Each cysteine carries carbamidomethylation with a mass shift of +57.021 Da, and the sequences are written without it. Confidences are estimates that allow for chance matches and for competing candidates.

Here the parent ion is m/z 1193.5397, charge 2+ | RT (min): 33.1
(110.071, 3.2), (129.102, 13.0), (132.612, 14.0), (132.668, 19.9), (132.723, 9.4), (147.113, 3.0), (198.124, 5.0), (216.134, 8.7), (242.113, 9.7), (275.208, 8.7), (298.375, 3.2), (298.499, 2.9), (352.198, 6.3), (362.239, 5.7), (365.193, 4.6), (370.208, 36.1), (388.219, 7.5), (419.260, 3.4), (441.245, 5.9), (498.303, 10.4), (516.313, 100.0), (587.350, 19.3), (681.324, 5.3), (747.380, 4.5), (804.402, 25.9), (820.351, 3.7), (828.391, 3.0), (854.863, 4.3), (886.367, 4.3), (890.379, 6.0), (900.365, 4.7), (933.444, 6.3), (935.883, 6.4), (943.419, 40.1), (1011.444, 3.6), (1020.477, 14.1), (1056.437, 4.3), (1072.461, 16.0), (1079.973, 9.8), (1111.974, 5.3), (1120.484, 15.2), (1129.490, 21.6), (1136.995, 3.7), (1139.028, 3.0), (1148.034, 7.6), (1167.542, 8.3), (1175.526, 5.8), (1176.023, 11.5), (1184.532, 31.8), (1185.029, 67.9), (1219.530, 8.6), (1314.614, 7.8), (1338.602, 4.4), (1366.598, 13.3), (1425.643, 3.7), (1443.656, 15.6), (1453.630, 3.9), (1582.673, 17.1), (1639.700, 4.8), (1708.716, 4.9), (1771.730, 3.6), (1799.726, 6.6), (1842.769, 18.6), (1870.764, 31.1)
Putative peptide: INHCRFDEFFSEGCAPGSKK, probability 99%
Mods: only the fixed ones
Molecular formula: C103H152N30O32S2
Calculated mass: 2385.0630 Da
Error: +0.8 ppm
Intensity explained: 82%
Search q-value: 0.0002
Protein match: Serotransferrin (TF, P02787)
Position in protein: 490-509
Neutral mass: 2385.065 Da
Order not fixed by the main ion series: C4-R5
Annotated peaks:
- immonium H, 110.071
- y(1)-H2O, 129.102
- y(1), 147.113
- int. SK-H2O, 198.124
- int. SK, 216.134
- int. PGS, 242.113
- y(2), 275.208
- y(3), 362.239
- b(3), 365.193
- int. PGSK, 370.208
- y(4), 419.260
- y(5)-H2O, 498.303
- y(5), 516.313
- y(6), 587.350
- b(5), 681.324
- y(7), 747.380
- y(8), 804.402
- b(13)²⁺, 820.351
- b(6), 828.391
- b(14)²⁺, 900.365
- y(9), 933.444
- b(15)²⁺, 935.883
- b(7), 943.419
- y(17)²⁺, 1011.444
- y(10), 1020.477
- b(18)²⁺, 1056.437
- b(8), 1072.461
- y(18)²⁺, 1079.973
- b(19)-NH3²⁺, 1111.974
- b(19)²⁺, 1120.484
- y(19)²⁺, 1136.995
- y(11), 1167.542
- p-H2O²⁺, 1184.532
- p-NH3²⁺, 1185.029
- b(9), 1219.530
- y(12), 1314.614
- a(10), 1338.602
- b(10), 1366.598
- y(13)-H2O, 1425.643
- y(13), 1443.656
- b(11), 1453.630
- b(12), 1582.673
- b(13), 1639.700
- a(14), 1771.730
- b(14), 1799.726
- a(15), 1842.769
- b(15), 1870.764

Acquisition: The biological source of the sample is Homo sapiens. The sample: material: right atrium biopsy; clinical group: mitral valve regurgitation; fraction: 1. Proteins were proteolysed with trypsin. These are HCD spectra acquired on Q Exactive.